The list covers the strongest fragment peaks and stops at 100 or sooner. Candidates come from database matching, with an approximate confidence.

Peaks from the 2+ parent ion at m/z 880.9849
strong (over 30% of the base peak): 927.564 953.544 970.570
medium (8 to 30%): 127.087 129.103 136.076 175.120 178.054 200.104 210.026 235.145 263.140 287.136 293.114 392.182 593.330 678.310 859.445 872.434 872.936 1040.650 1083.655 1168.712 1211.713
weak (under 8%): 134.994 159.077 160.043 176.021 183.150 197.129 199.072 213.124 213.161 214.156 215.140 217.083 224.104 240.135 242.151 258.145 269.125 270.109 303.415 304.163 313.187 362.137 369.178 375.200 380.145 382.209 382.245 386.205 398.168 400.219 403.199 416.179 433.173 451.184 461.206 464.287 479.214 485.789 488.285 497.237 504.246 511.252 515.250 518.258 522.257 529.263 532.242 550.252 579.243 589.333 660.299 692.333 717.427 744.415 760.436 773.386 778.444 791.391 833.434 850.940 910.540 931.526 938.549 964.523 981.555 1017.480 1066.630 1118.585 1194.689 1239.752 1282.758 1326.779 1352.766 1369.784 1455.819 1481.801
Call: VYESAQIPIK(carb)TLAER - good
Elemental formula: C78H129N21O25; Calculated mass: 1759.9468 Da; Share of listed intensity explained: 58%; Cleavages seen: 12 of 14; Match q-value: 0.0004; Protein match: fructose-bisphosphate aldolase (fbaB, A0A0S4KUF4); Neutral mass: 1759.955 Da; Residues the ladder does not order: V1-Y2, P8-I9
Explained peaks: 136.076 [immonium Y] | 159.077 [internal-SA] | 175.120 [y1] | 197.129 [internal-TL-H2O] | 199.072 [internal-ES-H2O] | 200.104 [internal-AQ] | 214.156 [internal-QI-CO] | 215.140 [internal-TL] | 217.083 [internal-ES] | 235.145 [a2] | 242.151 [internal-QI] | 263.140 [b2] | 287.136 [y2-NH3] | 293.114 [internal-YE] | 304.163 [y2] | 313.187 [internal-AQI] | 362.137 [internal-YES-H2O] | 375.200 [y3] | 380.145 [internal-YES] | 382.245 [internal-PIK(carb)] | 392.182 [b3] | 400.219 [internal-SAQI] | 416.179 [internal-ESAQ] | 451.184 [internal-YESA] | 461.206 [b4-H2O] | 479.214 [b4] | 485.789 [y8 2+] | 488.285 [y4] | 522.257 [a5] | 532.242 [b5-H2O] | 550.252 [b5] | 589.333 [y5] | 660.299 [b6-H2O] | 678.310 [b6] | 760.436 [y6] | 773.386 [b7-H2O] | 791.391 [b7] | 953.544 [y8-NH3] | 970.570 [y8] | 1066.630 [y9-NH3] | 1083.655 [y9] | 1194.689 [y10-NH3] | 1211.713 [y10] | 1282.758 [y11] | 1352.766 [y12-NH3] | 1369.784 [y12] | 1481.801 [y13-NH3]

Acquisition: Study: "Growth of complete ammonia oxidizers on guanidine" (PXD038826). This one is from Candidatus Nitrospira inopinata. Cells lysed in urea/thiourea, reduced with DTT, alkylated with iodoacetamide, trypsin digested, desalted on C18 ZipTips; nanoLC-MS on Q Exactive HF, Orbitrap MS 350-1550 m/z at 120,000 resolution. Protease for the digest: trypsin. Mass spectrometer Q Exactive HF, fragmentation HCD.